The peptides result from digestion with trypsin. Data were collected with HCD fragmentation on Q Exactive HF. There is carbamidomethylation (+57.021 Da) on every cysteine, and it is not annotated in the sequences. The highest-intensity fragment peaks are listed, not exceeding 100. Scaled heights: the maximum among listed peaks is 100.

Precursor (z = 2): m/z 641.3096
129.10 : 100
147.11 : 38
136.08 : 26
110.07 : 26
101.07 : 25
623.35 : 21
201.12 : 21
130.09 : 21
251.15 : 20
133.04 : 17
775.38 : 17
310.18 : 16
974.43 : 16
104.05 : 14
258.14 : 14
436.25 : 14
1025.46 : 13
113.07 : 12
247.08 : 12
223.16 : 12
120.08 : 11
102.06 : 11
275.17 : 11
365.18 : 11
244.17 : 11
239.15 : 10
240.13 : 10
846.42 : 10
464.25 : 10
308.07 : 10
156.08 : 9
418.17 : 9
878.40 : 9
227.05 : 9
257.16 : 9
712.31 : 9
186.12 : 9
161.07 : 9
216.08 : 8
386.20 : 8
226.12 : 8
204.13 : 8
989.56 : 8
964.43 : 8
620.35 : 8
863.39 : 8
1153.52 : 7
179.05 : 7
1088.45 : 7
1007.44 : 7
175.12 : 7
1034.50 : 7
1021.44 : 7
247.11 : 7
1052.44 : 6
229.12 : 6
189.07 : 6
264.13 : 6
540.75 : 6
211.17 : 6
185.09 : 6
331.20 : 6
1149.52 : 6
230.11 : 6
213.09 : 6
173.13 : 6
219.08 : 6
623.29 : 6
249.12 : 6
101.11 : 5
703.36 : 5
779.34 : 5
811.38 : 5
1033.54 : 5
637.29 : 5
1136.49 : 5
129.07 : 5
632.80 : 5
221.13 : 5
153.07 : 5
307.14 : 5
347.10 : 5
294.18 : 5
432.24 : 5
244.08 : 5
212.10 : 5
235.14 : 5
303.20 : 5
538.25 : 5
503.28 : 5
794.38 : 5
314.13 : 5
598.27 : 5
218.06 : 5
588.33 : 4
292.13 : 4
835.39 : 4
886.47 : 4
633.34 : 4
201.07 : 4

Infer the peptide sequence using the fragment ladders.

Converting the precursor at m/z 641.3096 (2+) to neutral mass gives 1280.605 Da.

y-ion ladder, read starting at the C-terminus, from H2O plus a proton (19.018):
y1 147.11: +128.09 = K
y2 275.17: +128.06 = Q
y4 503.28: +228.11 = perhaps D + L/I, or E + V, or M + P (order unknown)
y? 1025.46: +522.18 = a gap, left open
y? 1153.52: +128.06 = Q
The gap from the last y ion to the whole peptide (MH+) is 128.09, which corresponds to K

b ions, from the N-terminus, starting at a proton (1.007):
b2 257.16: +256.15 = perhaps K + Q (order unknown)
b? 779.34: +522.18 = a gap, left open
b? 878.40: +99.06 = V
b? 1007.44: +129.04 = E
Last b -> MH+ - H2O (whole peptide): 256.16 = perhaps K + Q (order unknown)

Partial sequence: KQ<522.18>VEQK.

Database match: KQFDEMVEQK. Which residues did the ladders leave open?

- FDEM: calculated 522.178, observed 522.18
The whole peptide comes to 1280.607 Da, against 1280.605 measured.

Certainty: 99%
Peak annotations: immonium Q 101.07 | a1 101.11 | immonium E 102.06 | immonium M 104.05 | immonium F 120.08 | y1-H2O 129.10 | y1-NH3 130.09 | y1 147.11 | b2-H2O 239.15 | b2-NH3 240.13 | b2 257.16 | y2-NH3 258.14 | y2 275.17 | y3-H2O 386.20 | y4 503.28 | precursor-NH3²⁺ 632.80 | b6 779.34 | b7 878.40 | b8 1007.44 | y8 1025.46 | y9-NH3 1136.49 | y9 1153.52